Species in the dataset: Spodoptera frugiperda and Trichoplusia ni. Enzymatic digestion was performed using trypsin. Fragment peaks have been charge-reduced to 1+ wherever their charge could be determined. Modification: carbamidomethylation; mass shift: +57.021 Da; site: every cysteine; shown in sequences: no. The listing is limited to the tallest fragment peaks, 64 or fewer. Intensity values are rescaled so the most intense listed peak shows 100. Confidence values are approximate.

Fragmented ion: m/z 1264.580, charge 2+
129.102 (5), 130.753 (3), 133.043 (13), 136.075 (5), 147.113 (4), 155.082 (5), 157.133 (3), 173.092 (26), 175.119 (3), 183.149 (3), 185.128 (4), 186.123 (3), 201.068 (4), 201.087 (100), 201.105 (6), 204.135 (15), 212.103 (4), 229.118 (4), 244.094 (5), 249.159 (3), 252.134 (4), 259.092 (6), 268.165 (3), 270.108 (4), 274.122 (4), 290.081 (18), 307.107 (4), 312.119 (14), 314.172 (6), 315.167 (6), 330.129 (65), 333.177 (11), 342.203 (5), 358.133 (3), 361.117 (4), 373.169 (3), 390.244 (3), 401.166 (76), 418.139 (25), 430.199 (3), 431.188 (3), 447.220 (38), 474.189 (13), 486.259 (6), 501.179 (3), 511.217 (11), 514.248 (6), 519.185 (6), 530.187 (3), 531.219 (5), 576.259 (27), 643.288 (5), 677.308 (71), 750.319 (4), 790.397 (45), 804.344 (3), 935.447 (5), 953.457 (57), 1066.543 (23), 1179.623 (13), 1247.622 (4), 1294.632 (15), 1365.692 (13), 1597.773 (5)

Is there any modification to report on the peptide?
Modifications to report: none.

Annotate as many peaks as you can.
y1 at 147.113 | y2 at 204.135 | y3 at 333.177 | y4 at 447.220 | y5 at 576.259 | y6 at 677.308 | y7 at 790.397 | y8 at 953.457 | y9 at 1066.543 | y10 at 1179.623 | y12 at 1365.692 | y14 at 1597.773 | b2 at 201.087 | b3 at 330.129 | b4 at 401.166 | b5 at 514.248 | y1-18 at 129.102 | y2-18 at 186.123 | y3-18 at 315.167 | y4-17 at 430.199 | y8-18 at 935.447 | b3-18 at 312.119 | a2 at 173.092 | a4 at 373.169 | a5 at 486.259 | int(AI-28) at 157.133 | int(AI) at 185.128 | int(DL) at 229.118 | int(EN) at 244.094 | int(EE) at 259.092 | int(IC) at 274.122 | int(CE) at 290.081 | int(EAI) at 314.172 | int(DLL) at 342.203 | int(CEQ) at 418.139 | int(CEQT) at 519.185 | int(ICEQ) at 531.219 | immonium C(cam) at 133.043 | immonium Y at 136.075

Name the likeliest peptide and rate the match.
AEEAICEQTMADLLYLTENEGK, confident, 99%

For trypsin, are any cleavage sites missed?
No site was missed.